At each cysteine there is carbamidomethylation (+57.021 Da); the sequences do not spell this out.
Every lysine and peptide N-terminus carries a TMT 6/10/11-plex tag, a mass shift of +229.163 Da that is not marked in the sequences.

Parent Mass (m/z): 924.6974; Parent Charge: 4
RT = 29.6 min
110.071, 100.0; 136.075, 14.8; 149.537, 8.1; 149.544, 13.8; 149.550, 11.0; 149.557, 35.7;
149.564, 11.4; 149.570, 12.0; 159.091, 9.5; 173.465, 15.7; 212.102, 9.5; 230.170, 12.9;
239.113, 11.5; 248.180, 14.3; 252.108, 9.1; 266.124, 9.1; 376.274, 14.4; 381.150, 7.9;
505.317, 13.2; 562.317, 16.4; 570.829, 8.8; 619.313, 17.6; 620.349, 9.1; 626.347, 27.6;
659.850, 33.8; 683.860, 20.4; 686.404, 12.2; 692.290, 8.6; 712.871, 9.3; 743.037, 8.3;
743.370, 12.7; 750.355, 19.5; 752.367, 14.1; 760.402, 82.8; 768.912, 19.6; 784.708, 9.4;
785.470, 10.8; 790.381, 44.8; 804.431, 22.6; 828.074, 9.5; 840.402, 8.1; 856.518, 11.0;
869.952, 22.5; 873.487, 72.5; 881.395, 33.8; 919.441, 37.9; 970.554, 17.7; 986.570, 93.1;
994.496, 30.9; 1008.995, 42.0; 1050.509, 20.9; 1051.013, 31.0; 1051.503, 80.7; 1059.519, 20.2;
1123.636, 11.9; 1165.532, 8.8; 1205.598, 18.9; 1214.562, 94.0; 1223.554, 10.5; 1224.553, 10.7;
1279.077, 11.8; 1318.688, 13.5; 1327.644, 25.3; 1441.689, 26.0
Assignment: TVNTDLIHQN[+0.9840]GLAMYDTHNIYGLMMSQQTR 0.98
Monoisotopic mass: 3694.7745 Da
Share of listed intensity explained: 71%
Bonds covered: 18 of 29
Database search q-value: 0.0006
Organism: Chaetomium thermophilum
Neutral mass: 3694.760 Da
Order taken from the database: T1-D5, G11-L12, Y15-D16, G22-L23, S26-R30
Matched peaks:
m/z 110.071: imm. H
m/z 136.075: imm. Y
m/z 230.170: whole tag
m/z 239.113: TH internal
m/z 252.108: HN internal
m/z 266.124: HQ internal
m/z 381.150: HQN[+0.9840] internal
m/z 562.317: b8 2+
m/z 619.313: y5
m/z 626.347: b9 2+
m/z 683.860: b10 2+
m/z 743.370: b5-NH3
m/z 750.355: y6
m/z 752.367: b18 3+
m/z 760.402: b5
m/z 768.912: b12 2+
m/z 790.381: b19 3+
m/z 804.431: b13 2+
m/z 828.074: b20 3+
m/z 840.402: y14 2+
m/z 869.952: b14 2+
m/z 873.487: b6
m/z 881.395: y7
m/z 986.570: b7
m/z 1008.995: b16 2+
m/z 1050.509: b17-H2O 2+
m/z 1051.013: b17-NH3 2+
m/z 1051.503: y9
m/z 1059.519: b17 2+
m/z 1123.636: b8
m/z 1165.532: y20 2+
m/z 1214.562: y10
m/z 1327.644: y11
m/z 1441.689: y12

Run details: Species of origin: Thermochaetoides thermophila. Experimental condition: strain: CGMCC 3.17990; material: mycelium; medium: CCM medium; time: 3 days growth; temperature: 30, 50 and 55 °C mixed in one TMT set; fraction: 17. Digested with trypsin. Instrument: Q Exactive Plus (fragmentation by HCD).